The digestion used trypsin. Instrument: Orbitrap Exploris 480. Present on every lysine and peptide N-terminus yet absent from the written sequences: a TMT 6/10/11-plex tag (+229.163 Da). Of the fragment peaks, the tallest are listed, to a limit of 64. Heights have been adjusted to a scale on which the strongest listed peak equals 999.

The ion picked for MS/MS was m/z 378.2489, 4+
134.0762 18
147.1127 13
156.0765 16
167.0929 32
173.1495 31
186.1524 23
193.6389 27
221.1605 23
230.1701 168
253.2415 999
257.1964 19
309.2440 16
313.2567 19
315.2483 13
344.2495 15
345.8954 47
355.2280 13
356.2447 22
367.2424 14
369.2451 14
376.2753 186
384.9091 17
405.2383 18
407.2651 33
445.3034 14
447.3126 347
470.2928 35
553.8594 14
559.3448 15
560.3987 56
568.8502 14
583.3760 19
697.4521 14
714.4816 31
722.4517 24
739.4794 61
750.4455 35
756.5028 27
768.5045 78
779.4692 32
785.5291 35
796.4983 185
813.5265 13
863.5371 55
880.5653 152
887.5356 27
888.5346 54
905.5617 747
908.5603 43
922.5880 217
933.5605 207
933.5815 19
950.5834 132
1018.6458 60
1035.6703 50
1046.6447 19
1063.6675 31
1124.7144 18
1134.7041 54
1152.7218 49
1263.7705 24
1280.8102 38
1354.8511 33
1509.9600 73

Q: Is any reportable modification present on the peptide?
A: No, nothing to report.

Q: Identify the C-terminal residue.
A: Lysine [K].

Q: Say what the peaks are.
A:
376.2753: y1+ +K
447.3126: y2+ +A
560.3987: y3+ +L
697.4521: y4+ +H
1124.7144: y8+
193.6389: b1++ +R
756.5028: b4+ +TLR
813.5265: b5+ +G
407.2651: b5++
950.5834: b6+ +H
1063.6675: b7+ +L
355.2280: b7+++
1134.7041: b8+ +A
470.2928: b2-NH3+
583.3760: b3-NH3+
739.4794: b4-NH3+
796.4983: b5-NH3+
933.5605: b6-NH3+
1046.6447: b7-NH3+
559.3448: b8-NH3++
785.5291: a5+
922.5880: a6+
1035.6703: a7+
230.1701: tag ion

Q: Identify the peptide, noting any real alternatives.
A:
1. RTLRGHLAK (confidence 99%)